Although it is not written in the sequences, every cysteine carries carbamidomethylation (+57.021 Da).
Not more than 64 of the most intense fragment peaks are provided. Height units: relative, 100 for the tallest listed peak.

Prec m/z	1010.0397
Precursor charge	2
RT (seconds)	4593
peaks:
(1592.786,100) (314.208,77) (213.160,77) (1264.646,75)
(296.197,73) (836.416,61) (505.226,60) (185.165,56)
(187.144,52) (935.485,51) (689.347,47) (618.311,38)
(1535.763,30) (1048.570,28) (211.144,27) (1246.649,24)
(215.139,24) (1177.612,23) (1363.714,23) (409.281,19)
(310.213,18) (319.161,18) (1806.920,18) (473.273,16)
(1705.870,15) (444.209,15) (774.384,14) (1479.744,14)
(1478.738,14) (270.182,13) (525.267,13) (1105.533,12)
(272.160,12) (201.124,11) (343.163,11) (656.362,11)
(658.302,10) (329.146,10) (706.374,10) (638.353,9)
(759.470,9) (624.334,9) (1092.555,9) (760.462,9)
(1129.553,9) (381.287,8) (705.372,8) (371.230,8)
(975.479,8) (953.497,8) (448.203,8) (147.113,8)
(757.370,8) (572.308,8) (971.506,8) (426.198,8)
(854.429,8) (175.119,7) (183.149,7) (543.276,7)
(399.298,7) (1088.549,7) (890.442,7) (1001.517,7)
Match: IVTIGGDVSEIVFALGEGDK (firm, 99%)
Chemical formula: C90H147N21O31
Error: +3.8 ppm
Matched intensity: 78%
Backbone bonds with an ion: 18 of 19
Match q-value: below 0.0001
Organism: Photorhabdus laumondii
Ions assigned:
* 1592.786 = y16
* 314.208 = b3
* 213.160 = b2
* 1264.646 = y12
* 296.197 = b3-18
* 836.416 = y8
* 505.226 = y5
* 185.165 = a2
* 187.144 = internal-TI-28
* 935.485 = y9
* 689.347 = y7
* 618.311 = y6
* 1535.763 = y15
* 1048.570 = y10
* 215.139 = internal-TI
* 1177.612 = y11
* 1363.714 = y13
* 409.281 = b4-18
* 319.161 = y3
* 1806.920 = y18
* 1705.870 = y17
* 1479.744 = y14 13C
* 1478.738 = y14
* 272.160 = internal-TIG
* 201.124 = internal-VT
* 343.163 = internal-IGGD
* 656.362 = b7
* 329.146 = internal-GGDV
* 638.353 = b7-18
* 371.230 = internal-VTIG
* 953.497 = y19^2
* 448.203 = y4
* 147.113 = y1
* 971.506 = b10
* 1001.517 = parent-17^2

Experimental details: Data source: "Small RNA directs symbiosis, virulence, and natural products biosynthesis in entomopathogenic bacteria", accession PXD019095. The sample is from Photorhabdus laumondii. Protein digestion was performed with trypsin. Acquisition was done on Q Exactive.